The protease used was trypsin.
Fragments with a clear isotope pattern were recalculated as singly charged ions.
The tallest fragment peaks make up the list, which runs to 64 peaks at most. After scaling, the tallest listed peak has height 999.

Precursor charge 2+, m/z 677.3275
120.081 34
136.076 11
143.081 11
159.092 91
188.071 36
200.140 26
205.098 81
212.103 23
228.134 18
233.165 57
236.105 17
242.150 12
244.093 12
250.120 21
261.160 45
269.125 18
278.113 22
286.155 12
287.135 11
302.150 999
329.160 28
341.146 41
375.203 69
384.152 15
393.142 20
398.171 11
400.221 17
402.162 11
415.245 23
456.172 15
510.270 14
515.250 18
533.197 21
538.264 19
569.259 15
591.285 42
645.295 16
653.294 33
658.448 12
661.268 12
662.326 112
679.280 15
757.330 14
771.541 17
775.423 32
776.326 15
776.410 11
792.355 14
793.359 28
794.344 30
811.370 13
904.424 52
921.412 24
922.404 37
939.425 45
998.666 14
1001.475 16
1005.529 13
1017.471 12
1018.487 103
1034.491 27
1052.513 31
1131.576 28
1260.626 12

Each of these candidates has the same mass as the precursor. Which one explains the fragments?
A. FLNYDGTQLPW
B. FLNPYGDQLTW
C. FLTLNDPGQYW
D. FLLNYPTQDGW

Choice A, FLNYDGTQLPW.

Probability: 99%
Fragment annotation:
- y2, 302.150
- immonium W, 159.092
- y1, 205.098
- b3, 375.203
- a2, 233.165
- b2, 261.160
- b8, 939.425
- b8-NH3, 922.404
- immonium F, 120.081
- b5, 653.294
- b9, 1052.513
- b7-NH3, 794.344
- b7-H2O, 793.359
- b9-H2O, 1034.491
- int. LN-CO, 200.140
- b8-H2O, 921.412
- int. NY, 278.113
- int. NY-CO, 250.120
- int. NYD, 393.142
- b4, 538.264
- int. GTQ-H2O, 269.125
- int. LN, 228.134
- int. GTQL, 400.221
- a4, 510.270
- b7, 811.370
- int. QL, 242.150
- immonium Y, 136.076
- int. GTQ, 287.135
- int. DGTQ, 402.162